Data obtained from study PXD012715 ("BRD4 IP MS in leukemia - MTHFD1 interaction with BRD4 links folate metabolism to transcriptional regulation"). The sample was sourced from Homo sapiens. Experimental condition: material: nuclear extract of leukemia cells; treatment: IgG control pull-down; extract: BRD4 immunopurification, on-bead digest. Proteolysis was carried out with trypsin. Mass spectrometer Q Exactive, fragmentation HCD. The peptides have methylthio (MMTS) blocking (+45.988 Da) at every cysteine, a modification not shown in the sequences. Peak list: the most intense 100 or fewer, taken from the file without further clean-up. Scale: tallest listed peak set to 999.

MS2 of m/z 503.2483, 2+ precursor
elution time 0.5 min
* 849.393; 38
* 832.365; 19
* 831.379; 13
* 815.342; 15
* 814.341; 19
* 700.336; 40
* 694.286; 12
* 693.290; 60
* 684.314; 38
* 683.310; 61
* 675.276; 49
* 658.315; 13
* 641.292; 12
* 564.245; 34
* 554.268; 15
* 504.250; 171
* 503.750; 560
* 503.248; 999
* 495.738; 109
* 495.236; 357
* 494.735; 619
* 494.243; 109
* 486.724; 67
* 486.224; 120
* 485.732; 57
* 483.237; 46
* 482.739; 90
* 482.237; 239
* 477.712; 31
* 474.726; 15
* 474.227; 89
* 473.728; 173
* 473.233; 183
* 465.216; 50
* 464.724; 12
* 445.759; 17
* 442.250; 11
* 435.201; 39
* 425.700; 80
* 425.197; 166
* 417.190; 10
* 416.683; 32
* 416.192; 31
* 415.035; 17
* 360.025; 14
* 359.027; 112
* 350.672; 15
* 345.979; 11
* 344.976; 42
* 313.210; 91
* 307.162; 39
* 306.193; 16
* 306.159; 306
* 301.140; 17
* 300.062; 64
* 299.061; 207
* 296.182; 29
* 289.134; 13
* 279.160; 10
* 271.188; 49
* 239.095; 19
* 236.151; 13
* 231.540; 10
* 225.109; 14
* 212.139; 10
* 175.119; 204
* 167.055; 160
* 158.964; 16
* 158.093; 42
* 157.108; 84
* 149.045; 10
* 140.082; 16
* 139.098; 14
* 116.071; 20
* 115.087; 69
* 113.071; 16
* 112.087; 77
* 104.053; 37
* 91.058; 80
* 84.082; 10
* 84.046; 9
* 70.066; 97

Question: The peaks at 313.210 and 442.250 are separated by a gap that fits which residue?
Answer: The step is 129.040; glutamate (E) has residue mass 129.043 and matches it.

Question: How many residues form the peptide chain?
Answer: Peptide length = 7 residues.

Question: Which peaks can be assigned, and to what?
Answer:
imm. E-H2O: 84.046
imm. M: 104.053
imm. R-NH3: 112.087
y1-H2O: 157.108
y1-NH3: 158.093
y1: 175.119
y2-NH3: 289.134
b2-NH3: 296.182
y2: 306.159
y2 isotope: 307.162
b2: 313.210
b5++: 350.672
b6++: 416.192
y6-NH3++: 416.683
y3-H2O: 417.190
y6++: 425.197
y6++ isotope: 425.700
y3: 435.201
b3: 442.250
precursor-H2O++: 494.243
precursor-NH3++: 494.735
precursor-NH3++ isotope: 495.236
precursor-NH3++ 2nd isotope: 495.738
precursor++: 503.248
precursor++ isotope: 503.750
precursor++ 2nd isotope: 504.250
b4-NH3: 554.268
y4: 564.245
y5-H2O: 675.276
b5-NH3: 683.310
b5-NH3 isotope: 684.314
y5: 693.290
y5 isotope: 694.286
b5: 700.336
b6: 831.379
y6-NH3: 832.365
y6: 849.393

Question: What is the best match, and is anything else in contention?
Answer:
  RREEEMR (prob. 99%)

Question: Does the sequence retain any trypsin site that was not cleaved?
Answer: The sequence shows 2: after R1 and R2.

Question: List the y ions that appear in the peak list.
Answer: y1, y2, y3, y4, y5 and y6.